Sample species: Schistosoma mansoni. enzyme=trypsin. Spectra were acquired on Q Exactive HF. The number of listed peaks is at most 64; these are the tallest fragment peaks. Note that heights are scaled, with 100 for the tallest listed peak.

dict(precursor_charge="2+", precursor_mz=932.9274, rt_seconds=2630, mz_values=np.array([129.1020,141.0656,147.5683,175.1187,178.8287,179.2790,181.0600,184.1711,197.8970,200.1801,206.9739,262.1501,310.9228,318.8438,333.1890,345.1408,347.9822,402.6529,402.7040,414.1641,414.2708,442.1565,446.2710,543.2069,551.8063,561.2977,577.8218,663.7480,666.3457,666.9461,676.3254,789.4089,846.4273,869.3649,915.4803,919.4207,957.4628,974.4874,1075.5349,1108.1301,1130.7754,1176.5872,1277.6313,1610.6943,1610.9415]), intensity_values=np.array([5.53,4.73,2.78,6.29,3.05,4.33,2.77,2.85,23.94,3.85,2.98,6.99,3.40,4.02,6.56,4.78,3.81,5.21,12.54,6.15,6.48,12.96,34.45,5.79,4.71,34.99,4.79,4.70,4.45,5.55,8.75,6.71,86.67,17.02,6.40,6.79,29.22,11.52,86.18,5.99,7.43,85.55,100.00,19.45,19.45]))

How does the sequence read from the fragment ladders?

The precursor ion (m/z 932.9274, charge 2+) has a neutral mass of 1863.840 Da.

From a start of water plus a proton (19.018), the y ions read from the C-terminal end:
y1 175.1187: +156.1009 = R
y2 262.1501: +87.0314 = S
y3 333.1890: +71.0389 = A
y4 446.2710: +113.0820 = L/I
y5 561.2977: +115.0267 = D
y6 676.3254: +115.0277 = D
y7 789.4089: +113.0835 = L/I
y8 846.4273: +57.0184 = G
y9 974.4874: +128.0601 = Q
y10 1075.5349: +101.0475 = T
y11 1176.5872: +101.0523 = T
y12 1277.6313: +101.0441 = T
From the final y ion to the whole peptide (MH+): 587.22 = a gap (residues unknown)

Partial sequence: (587.22 Da)TTTQGLDDLASR. Mass does not tell L from I, so L stands for either.

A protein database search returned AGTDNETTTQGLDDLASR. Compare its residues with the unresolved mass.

AGTDNE weighs 587.219, for the gap of 587.22.
Peptide mass: 1863.845 Da (calculated).

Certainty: high
Marked peaks:
- y1, 175.1187
- y2, 262.1501
- y3, 333.1890
- b4, 345.1408
- b5-NH3, 442.1565
- y4, 446.2710
- y5, 561.2977
- y6, 676.3254
- y7, 789.4089
- y8, 846.4273
- y9-NH3, 957.4628
- y9, 974.4874
- y10, 1075.5349
- y11, 1176.5872
- y12, 1277.6313